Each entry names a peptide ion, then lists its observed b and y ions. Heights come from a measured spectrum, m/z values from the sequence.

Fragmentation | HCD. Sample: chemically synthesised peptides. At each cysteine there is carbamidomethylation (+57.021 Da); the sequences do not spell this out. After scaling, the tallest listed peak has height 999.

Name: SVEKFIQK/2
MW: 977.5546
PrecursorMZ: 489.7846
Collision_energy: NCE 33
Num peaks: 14
147.113 999 y1
187.108 611 b2
275.171 278 y2
316.150 55 b3
388.255 194 y3
396.734 139 y6++
446.269 139 y7++
535.324 444 y4
591.314 361 b5
663.419 444 y5
704.398 222 b6
792.461 888 y6
832.456 111 b7
891.530 55 y7

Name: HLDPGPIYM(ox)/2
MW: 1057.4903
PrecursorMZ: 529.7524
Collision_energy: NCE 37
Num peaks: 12
166.053 999 y1
251.150 240 b2
260.629 20 b5++
309.156 30 b6++
329.117 609 y2
366.177 440 b3
463.230 20 b4
520.251 619 b5
539.253 20 y4
617.304 70 b6
730.388 260 b7
893.452 40 b8

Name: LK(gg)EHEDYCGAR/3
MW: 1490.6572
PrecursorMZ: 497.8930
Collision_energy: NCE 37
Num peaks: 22
175.119 310 y1
232.108 40 y4++
243.140 30 b3++
246.156 50 y2
303.178 999 y3
311.669 30 b4++
313.639 20 y5++
356.229 20 b2
433.704 70 b6++
463.208 739 y4
485.272 30 b3
504.204 549 y8++
568.725 140 y9++
622.331 70 b4
623.761 20 b9++
626.271 819 y5
689.794 200 y10++
741.298 689 y6
866.400 30 b6
870.341 689 y7
1007.400 350 y8
1136.443 170 y9

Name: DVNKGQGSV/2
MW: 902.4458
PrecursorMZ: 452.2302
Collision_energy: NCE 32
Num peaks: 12
118.086 513 y1
205.118 378 y2
215.103 297 b2
262.140 81 y3
329.146 54 b3
447.220 81 y5
575.315 216 y6
642.321 108 b6
689.358 999 y7
699.342 135 b7
786.374 135 b8
788.426 54 y8

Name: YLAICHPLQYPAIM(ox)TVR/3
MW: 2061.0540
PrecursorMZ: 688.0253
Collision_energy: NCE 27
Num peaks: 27
175.119 30 y1
277.155 260 b2
348.192 90 b3
402.226 250 y7++
483.758 50 y8++
522.270 30 y4
548.784 40 b9++
621.307 10 b5
630.316 30 b10++
635.354 40 y5
652.855 40 y11++
678.842 10 b11++
706.392 60 y6
721.385 60 y12++
758.365 20 b6
801.400 130 y13++
803.444 350 y7
857.942 190 y14++
893.461 999 y15++
950.003 160 y16++
966.508 100 y8
968.502 20 b8
1094.566 40 y9
1096.561 90 b9
1207.650 10 y10
1259.624 70 b10
1304.703 130 y11

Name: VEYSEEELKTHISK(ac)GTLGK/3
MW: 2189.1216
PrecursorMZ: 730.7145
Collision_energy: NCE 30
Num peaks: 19
147.113 120 y1
204.134 70 y2
229.118 410 b2
317.218 30 y3
475.287 30 y5
542.311 40 y10++
606.359 30 y11++
662.901 30 y12++
727.422 90 y13++
732.425 140 y7
791.944 170 y14++
845.509 70 y8
856.465 170 y15++
899.981 519 y16++
981.513 999 y17++
982.568 100 y9
1046.034 230 y18++
1083.616 110 y10
1211.711 30 y11

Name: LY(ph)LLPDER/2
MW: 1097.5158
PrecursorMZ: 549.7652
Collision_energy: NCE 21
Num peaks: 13
175.119 30 y1
304.162 400 y2
357.121 340 b2
419.188 30 y3
470.205 519 b3
516.241 999 y4
583.289 649 b4
629.325 200 y5
680.342 10 b5
742.409 310 y6
795.369 150 b6
924.411 10 b7
985.439 70 y7

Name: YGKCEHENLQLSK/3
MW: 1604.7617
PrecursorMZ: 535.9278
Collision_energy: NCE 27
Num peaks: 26
147.113 130 y1
221.092 80 b2
234.145 190 y2
347.229 80 y3
388.163 210 b6++
452.685 200 b7++
475.287 60 y4
484.762 80 y8++
509.218 20 b4
509.706 90 b8++
549.283 20 y9++
566.248 90 b9++
588.372 50 y5
629.298 310 y10++
630.277 310 b10++
638.260 20 b5
686.819 220 b11++
693.346 280 y11++
702.414 170 y6
721.856 999 y12++
730.335 160 b12++
775.319 50 b6
831.457 170 y7
904.362 10 b7
968.516 20 y8
1131.489 10 b9

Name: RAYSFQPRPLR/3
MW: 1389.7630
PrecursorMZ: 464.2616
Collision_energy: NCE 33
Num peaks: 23
175.119 958 y1
193.132 28 y3++
228.146 42 b2
271.182 14 y4++
288.203 55 y2
313.158 28 b5++
319.708 194 y5++
377.188 42 b6++
383.738 28 y6++
385.256 597 y3
391.209 180 b3
457.272 55 y7++
478.241 943 b4
500.788 389 y8++
503.764 180 b8++
552.291 69 b9++
582.320 541 y9++
608.833 264 b10++
617.838 999 y10++
625.309 819 b5
638.410 42 y5
753.368 250 b6
850.421 14 b7